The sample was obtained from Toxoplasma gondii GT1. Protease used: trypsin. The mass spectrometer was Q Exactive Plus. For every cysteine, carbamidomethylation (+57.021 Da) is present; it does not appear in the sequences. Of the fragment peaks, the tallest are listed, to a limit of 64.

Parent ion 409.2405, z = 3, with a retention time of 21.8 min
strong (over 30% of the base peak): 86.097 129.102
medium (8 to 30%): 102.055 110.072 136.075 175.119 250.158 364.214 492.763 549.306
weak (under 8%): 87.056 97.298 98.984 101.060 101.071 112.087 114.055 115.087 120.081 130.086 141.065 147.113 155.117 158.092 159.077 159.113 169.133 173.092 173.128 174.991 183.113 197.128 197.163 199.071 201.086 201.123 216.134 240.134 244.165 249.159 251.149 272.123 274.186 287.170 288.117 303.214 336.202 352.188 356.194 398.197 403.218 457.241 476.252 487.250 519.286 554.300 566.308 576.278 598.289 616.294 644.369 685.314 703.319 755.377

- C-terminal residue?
  Arginine, R.

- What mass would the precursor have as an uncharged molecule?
  The value is 1224.700 Da, the product of (m/z − 1.00728) and 3.

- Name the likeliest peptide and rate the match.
  KIAADIDRPAR [99%]

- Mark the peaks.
  86.097  imm. L/I
112.087  imm. R-NH3
158.092  y1-NH3
175.119  y1
250.158  y4++
364.214  y6++
457.241  y8++
492.763  y9++
549.306  y10++